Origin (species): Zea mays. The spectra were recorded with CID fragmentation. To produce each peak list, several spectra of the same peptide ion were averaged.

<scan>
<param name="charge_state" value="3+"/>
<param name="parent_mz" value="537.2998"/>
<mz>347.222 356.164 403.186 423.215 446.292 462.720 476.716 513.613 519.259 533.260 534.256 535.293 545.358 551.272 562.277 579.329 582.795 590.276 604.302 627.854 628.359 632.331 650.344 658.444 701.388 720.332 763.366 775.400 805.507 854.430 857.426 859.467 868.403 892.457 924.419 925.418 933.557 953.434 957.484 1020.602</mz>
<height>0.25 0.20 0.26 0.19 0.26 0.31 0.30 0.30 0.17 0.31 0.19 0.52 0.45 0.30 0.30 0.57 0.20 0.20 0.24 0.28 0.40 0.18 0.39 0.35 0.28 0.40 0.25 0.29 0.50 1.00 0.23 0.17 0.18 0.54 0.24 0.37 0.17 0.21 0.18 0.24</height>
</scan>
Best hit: AHFPHSQFIVVSLK 0.99
Modifications: none
Elemental formula: C77H116N20O18
Calculated monoisotopic mass: 1608.8776 Da
Bond coverage: 11 of 13
Order not fixed by the main ion series: S12-K14
Interpreted peaks: y(3) at 347.22, y(4) at 446.29, y(5) at 545.36, y(6) at 658.44, y(7) at 805.51, y(8) at 933.56, y(9) at 1020.60, y(10)++ at 579.33, y(11)++ at 627.85, y(12)++ at 701.39, y(13)+++ at 513.61, b(3) at 356.16, b(5) at 590.28, b(7)++ at 403.19, b(8)++ at 476.72, b(9)++ at 533.26, b(10)++ at 582.80, b(11)++ at 632.33, a(5) at 562.28, y(11)++ isotope at 628.36